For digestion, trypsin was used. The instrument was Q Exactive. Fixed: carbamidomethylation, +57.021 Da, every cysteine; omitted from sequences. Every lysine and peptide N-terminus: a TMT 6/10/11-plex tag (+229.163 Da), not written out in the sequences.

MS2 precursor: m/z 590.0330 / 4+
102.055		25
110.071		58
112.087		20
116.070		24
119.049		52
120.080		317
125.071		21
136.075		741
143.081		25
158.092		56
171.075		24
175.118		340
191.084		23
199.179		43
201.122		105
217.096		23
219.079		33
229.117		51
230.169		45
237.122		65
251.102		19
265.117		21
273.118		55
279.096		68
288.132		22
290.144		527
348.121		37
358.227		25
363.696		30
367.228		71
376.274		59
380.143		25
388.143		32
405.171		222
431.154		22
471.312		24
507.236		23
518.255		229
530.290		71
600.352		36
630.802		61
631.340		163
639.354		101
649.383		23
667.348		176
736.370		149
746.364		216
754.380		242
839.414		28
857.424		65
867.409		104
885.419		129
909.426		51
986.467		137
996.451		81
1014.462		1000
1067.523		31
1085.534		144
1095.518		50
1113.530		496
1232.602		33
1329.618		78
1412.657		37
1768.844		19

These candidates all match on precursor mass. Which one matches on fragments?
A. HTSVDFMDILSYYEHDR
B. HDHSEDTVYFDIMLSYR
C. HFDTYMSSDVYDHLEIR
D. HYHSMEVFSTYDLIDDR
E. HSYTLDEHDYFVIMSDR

D (HYHSMEVFSTYDLIDDR).

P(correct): 0.99
Matched peaks: 175.12 (y1), 290.14 (y2), 405.17 (y3), 518.26 (y4), 631.34 (y5), 746.36 (y6), 909.43 (y7), 367.23 (b1), 530.29 (b2), 667.35 (b3), 754.38 (b4), 885.42 (b5), 1014.46 (b6), 1113.53 (b7), 630.80 (b8(2+)), 158.09 (y1-NH3), 273.12 (y2-NH3), 388.14 (y3-NH3), 736.37 (b4-H2O), 867.41 (b5-H2O), 996.45 (b6-H2O), 1095.52 (b7-H2O), 1329.62 (b9-H2O), 639.35 (a3), 857.42 (a5), 986.47 (a6), 1085.53 (a7), 191.08 (internal SM-CO), 201.12 (internal EV-CO), 219.08 (internal SM), 229.12 (internal EV), 237.12 (internal TY-CO), 251.10 (internal YD-CO), 265.12 (internal TY), 279.10 (internal YD), 348.12 (internal SME), 380.14 (internal TYD), 102.06 (immonium E), 110.07 (immonium H), 112.09 (immonium R-NH3), 120.08 (immonium F), 136.08 (immonium Y), 230.17 (whole tag)